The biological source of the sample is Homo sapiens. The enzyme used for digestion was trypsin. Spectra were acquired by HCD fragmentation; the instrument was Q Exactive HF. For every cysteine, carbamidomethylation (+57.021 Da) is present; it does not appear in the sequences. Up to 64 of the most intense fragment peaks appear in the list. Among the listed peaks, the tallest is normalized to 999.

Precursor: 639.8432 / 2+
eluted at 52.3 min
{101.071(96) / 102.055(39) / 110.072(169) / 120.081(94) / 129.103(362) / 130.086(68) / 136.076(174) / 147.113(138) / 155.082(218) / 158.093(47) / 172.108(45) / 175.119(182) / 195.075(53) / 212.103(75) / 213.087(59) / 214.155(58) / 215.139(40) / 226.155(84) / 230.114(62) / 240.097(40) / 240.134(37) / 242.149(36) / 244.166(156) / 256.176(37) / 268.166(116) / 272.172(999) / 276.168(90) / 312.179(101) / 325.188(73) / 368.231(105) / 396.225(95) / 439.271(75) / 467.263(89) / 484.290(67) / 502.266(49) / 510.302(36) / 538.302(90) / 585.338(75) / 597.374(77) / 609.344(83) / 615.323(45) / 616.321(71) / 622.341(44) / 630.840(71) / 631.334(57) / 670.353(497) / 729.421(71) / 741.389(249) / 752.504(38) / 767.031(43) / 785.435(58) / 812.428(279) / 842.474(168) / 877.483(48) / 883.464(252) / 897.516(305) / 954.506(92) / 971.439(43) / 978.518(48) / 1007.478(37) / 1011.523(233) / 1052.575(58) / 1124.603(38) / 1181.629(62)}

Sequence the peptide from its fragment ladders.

The precursor at m/z 639.8432, charge 2+, has a neutral mass of 1277.672 Da.

y-ion ladder, read starting at the C-terminus, from H2O plus a proton (19.018):
y1 175.119: +156.101 = R
y2 276.168: +101.049 = T
y4 502.266: +226.098 = perhaps E + P (order unknown)
y6 670.353: +168.087 = perhaps A + P (order unknown)
y7 741.389: +71.036 = A
y8 812.428: +71.039 = A
y9 883.464: +71.036 = A
y10 954.506: +71.042 = A
y11 1011.523: +57.017 = G
y12 1124.603: +113.080 = L/I
y13 1181.629: +57.026 = G
The whole peptide (MH+) lies 97.05 above the last y ion, matching P

From a start of one proton (1.007), the b ions read from the N-terminal end:
b2 155.082: +154.075 = perhaps G + P (order unknown)
b3 268.166: +113.084 = L/I
b4 325.188: +57.022 = G
b5 396.225: +71.037 = A
b6 467.263: +71.038 = A
b7 538.302: +71.039 = A

Result: PGLGAAAA[gap 168.087][gap 226.098]TR, incomplete where a mass is shown. L is written for L/I.

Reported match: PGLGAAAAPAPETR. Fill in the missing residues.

Gap 168.087 -> PA (168.090)
Gap 226.098 -> PE (226.095)
The peptide's calculated mass is 1277.673 Da.

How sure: secure, 99%
Identified fragments: 175.119 y(1) | 276.168 y(2) | 502.266 y(4) | 670.353 y(6) | 741.389 y(7) | 812.428 y(8) | 883.464 y(9) | 954.506 y(10) | 1011.523 y(11) | 1124.603 y(12) | 1181.629 y(13) | 155.082 b(2) | 268.166 b(3) | 325.188 b(4) | 396.225 b(5) | 467.263 b(6) | 538.302 b(7) | 158.093 y(1)-NH3 | 368.231 a(5) | 510.302 a(7) | 630.840 prec-H2O^2 | 631.334 prec-NH3^2 | 240.134 int AAP | 242.149 int LGA | 102.055 immonium E